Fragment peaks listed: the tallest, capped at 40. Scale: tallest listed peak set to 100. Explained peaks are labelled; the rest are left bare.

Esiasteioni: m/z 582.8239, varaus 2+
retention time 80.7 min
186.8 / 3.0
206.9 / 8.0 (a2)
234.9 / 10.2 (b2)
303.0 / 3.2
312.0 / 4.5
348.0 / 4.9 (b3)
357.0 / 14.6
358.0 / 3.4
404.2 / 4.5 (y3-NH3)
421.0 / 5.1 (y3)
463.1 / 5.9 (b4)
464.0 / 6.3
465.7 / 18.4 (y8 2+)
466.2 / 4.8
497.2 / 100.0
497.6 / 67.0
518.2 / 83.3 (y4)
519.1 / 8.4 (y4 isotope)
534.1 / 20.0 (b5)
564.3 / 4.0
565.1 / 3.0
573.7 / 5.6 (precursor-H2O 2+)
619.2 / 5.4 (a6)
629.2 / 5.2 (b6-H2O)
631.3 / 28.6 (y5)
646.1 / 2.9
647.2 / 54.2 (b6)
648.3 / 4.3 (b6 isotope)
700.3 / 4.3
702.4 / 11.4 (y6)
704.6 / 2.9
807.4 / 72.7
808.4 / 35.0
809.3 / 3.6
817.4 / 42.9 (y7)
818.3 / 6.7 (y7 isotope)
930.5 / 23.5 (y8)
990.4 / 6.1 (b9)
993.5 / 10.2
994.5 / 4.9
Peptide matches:
1. AYIDAIPFVR, 0.99
Chemical formula: C56H85N13O14 | Calculated monoisotopic mass: 1163.6339 Da | Error: -0.6 ppm | Precursor neutral mass: 1163.633 Da

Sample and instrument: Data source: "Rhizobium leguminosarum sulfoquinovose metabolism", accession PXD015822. The sample analysed here came from Rhizobium cf. leguminosarum. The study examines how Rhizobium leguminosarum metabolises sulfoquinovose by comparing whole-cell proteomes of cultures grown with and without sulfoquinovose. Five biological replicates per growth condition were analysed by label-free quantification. The digestion used trypsin. Fragmentation was carried out by CID, with LTQ Orbitrap Elite as the instrument. Fragment masses are of low resolution, good to about 0.5 m/z.